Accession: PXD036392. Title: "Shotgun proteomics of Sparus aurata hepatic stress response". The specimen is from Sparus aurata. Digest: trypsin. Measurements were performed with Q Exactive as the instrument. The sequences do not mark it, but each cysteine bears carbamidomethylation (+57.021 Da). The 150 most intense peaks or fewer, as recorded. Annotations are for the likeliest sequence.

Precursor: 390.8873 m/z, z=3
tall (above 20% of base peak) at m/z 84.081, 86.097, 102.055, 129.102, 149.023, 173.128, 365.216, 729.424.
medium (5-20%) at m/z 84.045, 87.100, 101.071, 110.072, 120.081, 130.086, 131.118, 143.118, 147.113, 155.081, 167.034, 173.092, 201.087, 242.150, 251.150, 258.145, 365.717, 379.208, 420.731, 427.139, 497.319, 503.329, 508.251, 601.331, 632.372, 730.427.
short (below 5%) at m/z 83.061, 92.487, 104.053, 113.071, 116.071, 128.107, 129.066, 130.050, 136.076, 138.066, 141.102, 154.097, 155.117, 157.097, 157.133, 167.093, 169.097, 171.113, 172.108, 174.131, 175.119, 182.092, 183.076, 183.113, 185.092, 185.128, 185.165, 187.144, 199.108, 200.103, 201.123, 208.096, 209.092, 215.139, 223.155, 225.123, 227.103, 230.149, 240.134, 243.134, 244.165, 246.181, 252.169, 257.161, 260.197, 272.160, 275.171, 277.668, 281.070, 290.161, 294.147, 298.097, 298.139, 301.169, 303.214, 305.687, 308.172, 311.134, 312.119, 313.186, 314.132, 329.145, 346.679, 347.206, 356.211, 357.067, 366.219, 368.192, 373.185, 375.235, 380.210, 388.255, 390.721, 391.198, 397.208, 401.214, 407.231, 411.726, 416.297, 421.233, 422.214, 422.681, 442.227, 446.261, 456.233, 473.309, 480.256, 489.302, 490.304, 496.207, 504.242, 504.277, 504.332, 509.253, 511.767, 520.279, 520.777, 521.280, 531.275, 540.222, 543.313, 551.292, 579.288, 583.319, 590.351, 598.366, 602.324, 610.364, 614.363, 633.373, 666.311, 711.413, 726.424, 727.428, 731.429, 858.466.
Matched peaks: 147.11: y1, 303.21: y2, 416.30: y3, 503.33: y4, 252.17: y4²⁺, 632.37: y5, 729.42: y6, 365.22: y6²⁺, 858.47: y7, 242.15: b2, 313.19: b3, 442.23: b4, 129.10: y1-H2O, 130.09: y1-NH3, 614.36: y5-H2O, 711.41: y6-H2O, 356.21: y6-H2O²⁺, 420.73: y7-H2O²⁺, 520.28: y9-H2O²⁺, 520.78: y9-NH3²⁺, 225.12: b2-NH3, 298.14: AEP internal, 311.13: QAE-H2O internal, 314.13: PES internal, 329.15: QAE internal, 583.32: PESLR internal, 84.05: E-H2O immonium, 84.08: K-NH3 immonium, 86.10: L/I immonium, 101.07: Q immonium, 102.06: E immonium, 87.10: L/I immonium iso1, 365.72: y6²⁺ iso1, 366.22: y6²⁺ iso2, 421.23: y7-H2O²⁺ iso1, 504.33: y4 iso1, 521.28: y9-NH3²⁺ iso1, 633.37: y5 iso1, 730.43: y6 iso1, 731.43: y6 iso2
Proposed peptide: LQAEPESLRK
Certainty: firm
Not ruled out: n/a
Precursor mass error: -0.3 ppm
Protein match: Clathrin light chain (CLTA, A0A671V0X9)